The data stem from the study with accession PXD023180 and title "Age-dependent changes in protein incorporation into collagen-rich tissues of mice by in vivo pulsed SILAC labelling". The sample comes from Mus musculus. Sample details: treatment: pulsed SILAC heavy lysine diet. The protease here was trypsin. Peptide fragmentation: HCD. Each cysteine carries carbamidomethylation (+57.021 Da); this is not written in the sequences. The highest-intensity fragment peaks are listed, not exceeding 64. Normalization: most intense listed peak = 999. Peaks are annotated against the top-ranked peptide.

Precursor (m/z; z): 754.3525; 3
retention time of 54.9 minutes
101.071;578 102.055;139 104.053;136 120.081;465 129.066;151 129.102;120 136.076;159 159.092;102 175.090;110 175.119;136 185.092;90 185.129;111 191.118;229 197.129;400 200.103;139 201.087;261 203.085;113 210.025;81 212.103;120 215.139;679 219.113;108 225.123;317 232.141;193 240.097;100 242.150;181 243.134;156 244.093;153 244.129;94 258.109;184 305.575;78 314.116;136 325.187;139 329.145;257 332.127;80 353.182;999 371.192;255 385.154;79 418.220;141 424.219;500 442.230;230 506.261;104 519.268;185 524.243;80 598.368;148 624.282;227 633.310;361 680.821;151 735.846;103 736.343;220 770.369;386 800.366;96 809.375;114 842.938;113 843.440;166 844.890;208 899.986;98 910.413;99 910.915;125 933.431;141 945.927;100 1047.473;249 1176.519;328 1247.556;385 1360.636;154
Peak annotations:
ion	m/z
b3-H2O	353.182
a2	215.139
Q immonium	101.071
b4-H2O	424.219
y6	770.369
y10	1247.556
y5	633.310
y9	1176.519
b2-H2O	225.123
internal AE	201.087
internal AEQ	329.145
b3	371.192
y8	1047.473
b4	442.230
y10(2+)	624.282
y12-NH3(2+)	736.343
y14(2+)	844.890
y2	232.141
y4	519.268
internal EQ	258.109
internal LQ	242.150
Y immonium	136.076
b2	243.134
y11	1360.636
internal EN	244.093
y11(2+)	680.821
y7	933.431
y3	418.220
a1	102.055
internal QA	200.103
internal MAE-H2O	314.116
M immonium	104.053
y1	175.119
y15(2+) iso1	910.915
y13(2+)	809.375
internal AM	203.085
internal LA	185.129
internal AM-CO	175.090
y12-H2O(2+)	735.846
W immonium	159.092
internal EQ-H2O	240.097
y16(2+)	945.927
y15(2+)	910.413
y13-H2O(2+)	800.366
y8(2+)	524.243
internal MAE	332.127
Interpretation: ELQAMAEQLAENYHNTWGR
Reliability: very high, 99%
PTMs: none; Molecular formula: C97H145N29O32S; Calculated mass: 2260.0331 Da; Error: +1.1 ppm; Explained intensity: 79%; Bonds covered: 16 of 18; Source protein: Ryanodine receptor 1 (Ryr1, E9PZQ0); Residues: 2871-2889; Residues whose order the peaks leave open: E1-L2, E7-Q8